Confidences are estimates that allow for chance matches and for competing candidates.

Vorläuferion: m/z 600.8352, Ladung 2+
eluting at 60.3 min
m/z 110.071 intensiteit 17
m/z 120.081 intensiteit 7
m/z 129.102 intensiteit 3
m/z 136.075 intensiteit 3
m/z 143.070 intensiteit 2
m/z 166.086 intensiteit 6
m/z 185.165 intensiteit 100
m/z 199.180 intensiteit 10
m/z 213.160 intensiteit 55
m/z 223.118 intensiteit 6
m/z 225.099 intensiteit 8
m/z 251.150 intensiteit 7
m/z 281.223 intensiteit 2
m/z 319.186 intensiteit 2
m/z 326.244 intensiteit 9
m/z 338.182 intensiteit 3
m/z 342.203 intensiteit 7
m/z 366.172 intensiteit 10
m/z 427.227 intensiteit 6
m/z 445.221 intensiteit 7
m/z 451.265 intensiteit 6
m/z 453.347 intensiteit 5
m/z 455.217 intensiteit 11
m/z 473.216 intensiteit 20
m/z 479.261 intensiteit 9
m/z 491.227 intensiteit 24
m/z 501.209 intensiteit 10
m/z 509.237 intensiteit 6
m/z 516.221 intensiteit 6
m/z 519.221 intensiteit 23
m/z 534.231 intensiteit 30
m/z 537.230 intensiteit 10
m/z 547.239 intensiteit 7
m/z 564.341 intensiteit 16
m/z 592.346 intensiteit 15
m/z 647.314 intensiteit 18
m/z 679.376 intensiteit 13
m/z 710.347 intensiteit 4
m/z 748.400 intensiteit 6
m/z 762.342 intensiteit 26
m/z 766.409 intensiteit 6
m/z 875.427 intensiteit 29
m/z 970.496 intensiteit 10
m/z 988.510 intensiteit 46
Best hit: LVLLDLHSSGF
Confidence in the match: 0.99
Molecular formula: C56H89N13O16
Cleavages seen: 6 of 10
Measured neutral mass: 1199.656 Da
Stretches of unproven order: L1-V2, H7-G10
Fragment ions:
  166.086 y1+
  534.231 y5+
  647.314 y6+
  762.342 y7+
  875.427 y8+
  988.510 y9+
  213.160 b2+
  326.244 b3+
  516.221 y5-H2O+
  970.496 y9-H2O+
  185.165 a2+
  225.099 internal HS
  251.150 internal LH
  338.182 internal LHS
  342.203 internal LLD
  479.261 internal LDLH
  110.071 immonium H
  120.081 immonium F

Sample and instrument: For digestion, trypsin was used.